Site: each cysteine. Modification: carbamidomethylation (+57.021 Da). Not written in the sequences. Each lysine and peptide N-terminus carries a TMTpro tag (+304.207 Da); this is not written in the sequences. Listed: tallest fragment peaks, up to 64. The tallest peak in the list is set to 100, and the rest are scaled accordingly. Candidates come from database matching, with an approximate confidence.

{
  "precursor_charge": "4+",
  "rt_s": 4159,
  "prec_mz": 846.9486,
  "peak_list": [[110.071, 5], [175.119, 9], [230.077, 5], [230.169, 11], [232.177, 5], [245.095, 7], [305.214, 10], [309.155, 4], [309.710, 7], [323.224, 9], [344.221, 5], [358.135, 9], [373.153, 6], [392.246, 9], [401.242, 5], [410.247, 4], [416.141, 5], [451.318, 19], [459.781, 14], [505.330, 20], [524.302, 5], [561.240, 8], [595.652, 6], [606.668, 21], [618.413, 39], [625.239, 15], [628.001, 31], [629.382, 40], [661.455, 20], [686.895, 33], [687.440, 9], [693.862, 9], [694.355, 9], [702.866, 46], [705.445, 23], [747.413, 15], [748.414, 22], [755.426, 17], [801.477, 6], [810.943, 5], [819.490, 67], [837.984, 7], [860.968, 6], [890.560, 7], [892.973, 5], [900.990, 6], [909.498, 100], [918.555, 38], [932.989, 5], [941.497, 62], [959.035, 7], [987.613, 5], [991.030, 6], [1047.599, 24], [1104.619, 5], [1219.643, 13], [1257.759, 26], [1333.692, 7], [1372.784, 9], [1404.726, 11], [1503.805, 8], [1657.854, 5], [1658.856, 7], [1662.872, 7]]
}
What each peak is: 451.32 [y1 +K]; 661.46 [y3 +PL]; 890.56 [y5 +TQ]; 987.61 [y6 +P]; 1257.76 [y8 +NR]; 629.38 [y8²⁺]; 1372.78 [y9 +N[Deamidated]]; 686.90 [y9²⁺]; 755.43 [y10²⁺ +H]; 892.97 [y12²⁺ +M[Oxidation]Q]; 595.65 [y12³⁺]; 941.50 [y13²⁺ +P]; 628.00 [y13³⁺]; 991.03 [y14²⁺ +V]; 392.25 [b1 +S]; 505.33 [b2 +L]; 618.41 [b3 +L]; 705.45 [b4 +S]; 819.49 [b5 +N]; 918.56 [b6 +V]; 1047.60 [b7 +E]; 1104.62 [b8 +G]; 1219.64 [b9 +D]; 1333.69 [b10 +N]; 1404.73 [b11 +A]; 1503.81 [b12 +V]; 810.94 [y11-NH3²⁺]; 860.97 [y12-CH4SO²⁺]; 909.50 [y13-CH4SO²⁺]; 932.99 [y13-NH3²⁺]; 959.04 [y14-CH4SO²⁺]; 687.44 [b4-H2O]; 801.48 [b5-H2O]; 230.08 [int. DN]; 245.10 [int. PM[Oxidation]]; 358.14 [int. GDNA]; 373.15 [int. PM[Oxidation]Q]; 416.14 [int. EGDN]; 625.24 [int. PM[Oxidation]QHN[Deamidated]]; 110.07 [Imm-H]; 305.21 [cleaved tag]
First choice: SLLSNVEGDNAVPM[Oxidation]QHN[Deamidated]NRPTQPLK (confidence 90%) / SLLSNVEGDNAVP[Oxidation]MQHN[Deamidated]NRPTQPLK (confidence 5%)
Backbone bonds with an ion: 20 of 24
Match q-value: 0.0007
Protein: Carbonic anhydrase 1 (CA1, P00915)
Species: Homo sapiens
Order taken from the database: M14-Q15, N18-R19, T21-Q22, P23-L24

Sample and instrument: This one is from Homo sapiens. Digestion enzyme: trypsin. MS/MS on Orbitrap Exploris 480, fragmentation by HCD.